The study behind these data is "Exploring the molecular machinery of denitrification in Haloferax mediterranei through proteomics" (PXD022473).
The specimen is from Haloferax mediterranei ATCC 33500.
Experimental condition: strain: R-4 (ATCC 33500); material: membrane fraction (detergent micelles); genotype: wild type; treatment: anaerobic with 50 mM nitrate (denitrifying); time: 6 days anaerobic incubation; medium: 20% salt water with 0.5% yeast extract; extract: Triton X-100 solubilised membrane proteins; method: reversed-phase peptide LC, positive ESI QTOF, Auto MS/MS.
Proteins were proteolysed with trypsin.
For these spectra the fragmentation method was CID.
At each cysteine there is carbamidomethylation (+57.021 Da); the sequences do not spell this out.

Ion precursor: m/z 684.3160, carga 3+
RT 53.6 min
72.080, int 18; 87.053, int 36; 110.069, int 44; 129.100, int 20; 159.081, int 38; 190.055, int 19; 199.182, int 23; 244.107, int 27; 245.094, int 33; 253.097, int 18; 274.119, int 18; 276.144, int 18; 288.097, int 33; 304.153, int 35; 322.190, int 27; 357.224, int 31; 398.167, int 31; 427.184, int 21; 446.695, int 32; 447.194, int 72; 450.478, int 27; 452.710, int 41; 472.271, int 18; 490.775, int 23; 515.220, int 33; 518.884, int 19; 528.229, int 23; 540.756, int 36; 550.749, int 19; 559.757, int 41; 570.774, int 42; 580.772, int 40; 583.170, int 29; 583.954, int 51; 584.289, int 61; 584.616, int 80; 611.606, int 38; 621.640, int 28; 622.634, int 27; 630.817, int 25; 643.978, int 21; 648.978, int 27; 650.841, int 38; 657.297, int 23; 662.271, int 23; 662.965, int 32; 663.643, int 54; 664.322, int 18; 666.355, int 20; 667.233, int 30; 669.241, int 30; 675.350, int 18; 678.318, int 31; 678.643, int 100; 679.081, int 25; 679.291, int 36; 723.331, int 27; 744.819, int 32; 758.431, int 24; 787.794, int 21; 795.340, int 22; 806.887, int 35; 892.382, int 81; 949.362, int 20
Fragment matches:
immonium V: 72.080
immonium H: 110.069
a2+: 274.119
internal LAH: 322.190
y6++: 398.167
y7++: 446.695
y8++: 515.220
y9++: 550.749
parent-H2O+++: 678.318
parent-NH3+++: 678.643
y6+: 795.340
y14++: 806.887
y7+: 892.382
Rank 1: WDHGVGWLAHPDETM[Oxidation]QR [good]
Molecular formula: C90H127N27O27S
Monoisotopic mass: 2049.9115 Da
Bonds covered: 5 of 16
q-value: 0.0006
Observed mass: 2049.926 Da
Residues the ladder does not order: W1-H3, G4-L8, D12-R17